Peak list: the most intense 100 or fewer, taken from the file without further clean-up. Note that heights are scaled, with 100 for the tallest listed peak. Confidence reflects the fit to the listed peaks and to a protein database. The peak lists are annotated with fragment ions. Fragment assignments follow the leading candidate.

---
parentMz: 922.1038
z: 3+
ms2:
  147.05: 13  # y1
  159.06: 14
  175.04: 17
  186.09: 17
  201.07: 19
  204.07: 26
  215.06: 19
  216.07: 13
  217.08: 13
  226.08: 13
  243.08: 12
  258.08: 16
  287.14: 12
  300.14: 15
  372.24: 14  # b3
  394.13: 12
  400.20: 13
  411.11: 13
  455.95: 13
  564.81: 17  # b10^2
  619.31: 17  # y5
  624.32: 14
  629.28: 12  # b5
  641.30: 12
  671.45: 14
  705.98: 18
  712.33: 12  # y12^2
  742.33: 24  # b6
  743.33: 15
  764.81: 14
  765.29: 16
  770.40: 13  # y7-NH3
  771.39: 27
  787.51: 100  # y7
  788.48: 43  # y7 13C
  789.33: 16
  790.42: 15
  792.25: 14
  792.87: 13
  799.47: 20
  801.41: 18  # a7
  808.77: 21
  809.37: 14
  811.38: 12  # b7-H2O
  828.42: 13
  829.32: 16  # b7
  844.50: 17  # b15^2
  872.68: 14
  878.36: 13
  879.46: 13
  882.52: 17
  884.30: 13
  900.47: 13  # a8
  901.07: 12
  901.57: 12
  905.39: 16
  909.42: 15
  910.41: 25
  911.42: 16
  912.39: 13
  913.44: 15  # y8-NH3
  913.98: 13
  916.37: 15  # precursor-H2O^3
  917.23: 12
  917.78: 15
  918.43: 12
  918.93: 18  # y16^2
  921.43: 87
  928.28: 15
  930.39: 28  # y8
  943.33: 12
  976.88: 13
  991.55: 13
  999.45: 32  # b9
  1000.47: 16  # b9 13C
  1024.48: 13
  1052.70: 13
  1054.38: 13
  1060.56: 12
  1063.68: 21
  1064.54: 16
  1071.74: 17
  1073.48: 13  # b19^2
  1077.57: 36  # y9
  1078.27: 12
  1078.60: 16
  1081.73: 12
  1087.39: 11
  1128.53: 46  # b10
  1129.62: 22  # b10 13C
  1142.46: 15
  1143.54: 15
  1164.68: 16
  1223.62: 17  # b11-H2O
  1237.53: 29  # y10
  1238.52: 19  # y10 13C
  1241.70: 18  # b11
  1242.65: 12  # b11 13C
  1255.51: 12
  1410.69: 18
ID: AYHEQLSVAEITNAC[Carbamidomethyl]FE[Methyl]PANQMVK
Match probability: 0.90
Modifications: carbamidomethylation on C15 and methylation on E17
Theoretical neutral mass: 2763.2996 Da
Precursor error: -3.6 ppm
Bonds covered: 15 of 23
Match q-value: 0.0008

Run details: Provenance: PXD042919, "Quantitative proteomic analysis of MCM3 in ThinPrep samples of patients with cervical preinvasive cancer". Source organism: Homo sapiens. Recorded for this sample: material: cervical cytology cells (ThinPrep liquid-based sample); method: Orbitrap Fusion, DDA. Protein cleavage by trypsin. MS2 resolution: low (0.5 m/z tolerance).